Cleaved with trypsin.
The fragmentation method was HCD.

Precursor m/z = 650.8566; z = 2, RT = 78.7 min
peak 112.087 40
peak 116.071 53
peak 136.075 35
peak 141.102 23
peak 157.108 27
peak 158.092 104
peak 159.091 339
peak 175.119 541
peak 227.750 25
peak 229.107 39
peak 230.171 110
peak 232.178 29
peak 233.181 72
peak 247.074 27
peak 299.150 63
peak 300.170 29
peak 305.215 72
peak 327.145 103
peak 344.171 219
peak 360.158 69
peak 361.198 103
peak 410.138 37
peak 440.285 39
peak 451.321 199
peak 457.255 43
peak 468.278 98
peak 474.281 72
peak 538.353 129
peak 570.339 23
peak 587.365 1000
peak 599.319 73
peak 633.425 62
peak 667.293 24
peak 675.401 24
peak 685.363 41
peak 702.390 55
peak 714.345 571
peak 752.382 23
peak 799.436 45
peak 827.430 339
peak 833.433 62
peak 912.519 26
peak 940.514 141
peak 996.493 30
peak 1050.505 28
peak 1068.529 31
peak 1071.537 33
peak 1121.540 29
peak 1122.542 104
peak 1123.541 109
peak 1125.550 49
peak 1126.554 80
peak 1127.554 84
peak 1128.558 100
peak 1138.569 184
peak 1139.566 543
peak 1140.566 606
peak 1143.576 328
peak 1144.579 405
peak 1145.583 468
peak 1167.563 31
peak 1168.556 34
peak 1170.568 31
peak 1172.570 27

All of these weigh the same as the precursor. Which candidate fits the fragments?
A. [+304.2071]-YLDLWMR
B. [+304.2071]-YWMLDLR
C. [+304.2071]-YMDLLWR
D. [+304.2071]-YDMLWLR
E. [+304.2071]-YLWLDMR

[+304.2071]-YMDLLWR (C). Matching the b and y ions to the spectrum gives 3 for A, 3 for B, 11 for C, 7 for D and 3 for E.

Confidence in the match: 0.99
What each peak is:
175.119 → y1 +R
361.198 → y2 +W
474.281 → y3 +L
587.365 → y4 +L
702.390 → y5 +D
833.433 → y6 +M
468.278 → b1 +[+304.2071]-Y
599.319 → b2 +M
714.345 → b3 +D
827.430 → b4 +L
940.514 → b5 +L
157.108 → y1-H2O
158.092 → y1-NH3
344.171 → y2-NH3
457.255 → y3-NH3
570.339 → y4-NH3
685.363 → y5-NH3
440.285 → a1
799.436 → a4
912.519 → a5
247.074 → internal MD
300.170 → internal LW
360.158 → internal MDL
112.087 → imm(R-NH3)
136.075 → imm(Y)
159.091 → imm(W)
305.215 → cleaved tag